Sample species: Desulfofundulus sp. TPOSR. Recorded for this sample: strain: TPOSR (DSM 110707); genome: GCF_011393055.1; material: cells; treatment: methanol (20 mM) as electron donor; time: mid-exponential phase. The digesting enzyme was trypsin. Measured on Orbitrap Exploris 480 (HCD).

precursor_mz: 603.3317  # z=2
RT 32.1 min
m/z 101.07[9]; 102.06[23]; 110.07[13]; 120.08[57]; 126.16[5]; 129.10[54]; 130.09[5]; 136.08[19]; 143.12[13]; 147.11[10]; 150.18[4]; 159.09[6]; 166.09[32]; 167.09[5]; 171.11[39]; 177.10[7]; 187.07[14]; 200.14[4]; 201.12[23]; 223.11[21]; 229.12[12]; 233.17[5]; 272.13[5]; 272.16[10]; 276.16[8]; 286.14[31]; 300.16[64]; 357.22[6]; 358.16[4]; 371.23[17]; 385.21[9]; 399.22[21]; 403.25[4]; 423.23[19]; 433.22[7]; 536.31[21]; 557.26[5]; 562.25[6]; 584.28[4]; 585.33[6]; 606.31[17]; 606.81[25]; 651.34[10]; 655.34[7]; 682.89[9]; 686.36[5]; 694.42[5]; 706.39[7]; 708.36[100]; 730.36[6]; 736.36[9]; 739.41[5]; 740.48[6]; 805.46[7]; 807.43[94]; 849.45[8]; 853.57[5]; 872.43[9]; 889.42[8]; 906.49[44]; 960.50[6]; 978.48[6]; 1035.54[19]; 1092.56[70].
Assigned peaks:
m/z 102.06: immonium E
m/z 120.08: immonium F
m/z 129.10: y1-H2O+
m/z 130.09: y1-NH3+
m/z 143.12: a2+
m/z 147.11: y1+
m/z 171.11: b2+
m/z 187.07: GE internal
m/z 201.12: EV-CO internal
m/z 229.12: EV internal
m/z 272.13: VGD internal
m/z 272.16: a3+
m/z 276.16: y2+
m/z 286.14: GEV internal
m/z 300.16: b3+
m/z 371.23: a4+
m/z 385.21: GEVV internal
m/z 399.22: b4+
m/z 423.23: y3+
m/z 536.31: y4+
m/z 651.34: y5+
m/z 708.36: y6+
m/z 807.43: y7+
m/z 906.49: y8+
m/z 1035.54: y9+
m/z 1092.56: y10+
Leading candidate: IGEVVGDLFEK [highly likely]
Modifications: none | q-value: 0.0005 | Source protein: 4-hydroxy-3-methylbut-2-enyl diphosphate reductase (ispH, A0A1M6HHQ0) | Position in protein: 699-709 | Precursor neutral mass: 1204.649 Da | Specificity: one end was not made by the enzyme | Order taken from the database: none